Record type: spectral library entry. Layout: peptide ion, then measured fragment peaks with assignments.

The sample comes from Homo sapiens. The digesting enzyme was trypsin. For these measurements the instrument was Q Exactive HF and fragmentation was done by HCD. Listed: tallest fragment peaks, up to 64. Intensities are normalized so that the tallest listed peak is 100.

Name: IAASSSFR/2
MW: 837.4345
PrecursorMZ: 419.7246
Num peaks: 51
60.057 1
69.071 3
70.066 7
71.087 9
72.082 12
72.700 1
81.248 1
81.253 2
84.045 1
84.082 5
85.102 5
86.097 100 L/I immonium
101.072 2
102.056 1
112.088 1 R-NH3 immonium
115.087 2 int(AA-CO)
120.082 2 F immonium
129.067 1
129.103 5
140.108 2
143.082 2 int(AA)
147.114 1
149.024 9
157.134 37 a2
158.093 1 y1-NH3
159.076 1 int(AS)
171.150 1
175.119 8 y1
185.129 34 b2
228.135 3
256.166 3 b3
288.204 1
303.232 3
305.164 2 y2-NH3
327.697 2
363.204 2
369.228 2
371.212 5
373.201 1
380.220 2
392.198 1 y3-NH3
409.223 2 y3
439.231 1
496.253 6 y4
510.268 5
583.284 13 y5
609.336 3
636.313 2 y6-H2O
637.302 1 y6-NH3
654.321 36 y6
725.359 19 y7
Certainty: 0.99

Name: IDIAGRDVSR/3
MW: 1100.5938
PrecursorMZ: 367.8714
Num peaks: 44
84.081 1
86.097 100 L/I immonium
112.087 3 R-NH3 immonium
123.686 1
126.092 1
129.103 1
136.076 2
140.107 2
157.134 4 int(IA-CO)
158.093 2 y1-NH3
175.119 9 y1
183.113 5
185.129 2 int(IA)
201.102 1
201.124 24 a2
216.834 2
229.119 10 b2
262.152 1 y2
303.242 3
345.188 4 y6(2+)
361.220 10 y3
372.196 2 y7-NH3(2+)
380.707 21 y7(2+)
419.728 1
428.244 2 y8-H2O(2+)
428.737 2 y8-NH3(2+)
437.249 65 y8(2+)
464.257 1
472.325 2
476.247 3 y4
477.244 1
485.757 5 y9-H2O(2+)
494.763 92 y9(2+)
513.279 3
604.312 1
628.306 4
629.320 2
672.342 7 y6-NH3
699.378 1
700.377 2
717.388 1
743.380 13 y7-NH3
814.410 2
832.415 2
Certainty: 0.99

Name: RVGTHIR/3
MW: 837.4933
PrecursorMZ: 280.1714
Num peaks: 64
60.057 7
70.066 15
72.082 3 V immonium
74.061 9 T immonium
84.082 27
86.097 8 L/I immonium
101.061 1
110.072 34 H immonium
111.056 2
112.088 4 R-NH3 immonium
114.595 3
115.088 1
116.071 2
129.103 3
131.082 1
140.107 37
149.024 27
157.109 2 y1-H2O
157.134 4
158.093 2 y1-NH3
167.118 100
169.134 2
175.119 20 y1
184.624 4
201.123 2
211.157 2
213.135 20 y3(2+)
223.156 1
226.123 1
228.181 2 a2
243.655 7
245.125 2
252.168 3
253.151 3
254.654 1 y4-H2O(2+)
256.177 4 b2
262.152 40
262.659 2
265.492 3
268.171 2
270.218 22
271.178 3 y2-NH3
273.504 2
273.848 8
274.167 9 parent-H2O(3+)
274.831 1
276.155 1 b5(2+)
285.202 1 a3
288.203 31 y2
292.168 1 y5(2+)
303.226 1
306.681 2
313.198 8 b3
331.231 2
341.738 1
342.226 1
357.225 2
370.217 4
375.235 35
386.251 6 a4
396.235 6 b4-H2O
414.247 8 b4
425.261 9 y3
503.333 2
Certainty: 0.99

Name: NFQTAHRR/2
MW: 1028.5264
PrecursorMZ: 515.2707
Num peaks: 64
84.045 4 Q-NH3 immonium
84.082 8
88.040 5
101.072 18 Q immonium
112.088 18 R-NH3 immonium
113.071 6
120.081 13 F immonium
128.811 8
128.824 8
128.835 6
128.847 4
129.102 12
130.065 4
130.098 4
140.107 14
147.113 5
157.109 11 y1-H2O
157.134 6
175.119 76 y1
217.097 6
234.124 53 a2
255.146 4
262.119 16 b2
298.212 4
320.685 6 y5(2+)
343.211 10
367.198 6
367.689 6
369.258 9
370.245 5
376.203 6 y6-NH3(2+)
384.716 9 y6(2+)
387.272 87
387.328 4
390.177 11 b3
445.724 4
449.736 12 y7-NH3(2+)
451.251 9 y3-NH3
454.730 16
458.252 13 y7(2+)
463.241 19
468.277 5 y3
484.750 4
485.255 8
489.731 5
493.260 8
497.359 8
497.753 8
498.247 19
498.340 35
506.265 26 parent-H2O(2+)
506.759 100 parent-NH3(2+)
522.292 12 y4-NH3
539.317 4 y4
623.339 22 y5-NH3
640.365 8 y5
643.391 7
644.391 10
716.346 4
751.396 20 y6-NH3
768.424 6 y6
855.427 16 b7
872.451 5
873.436 14
Certainty: 0.99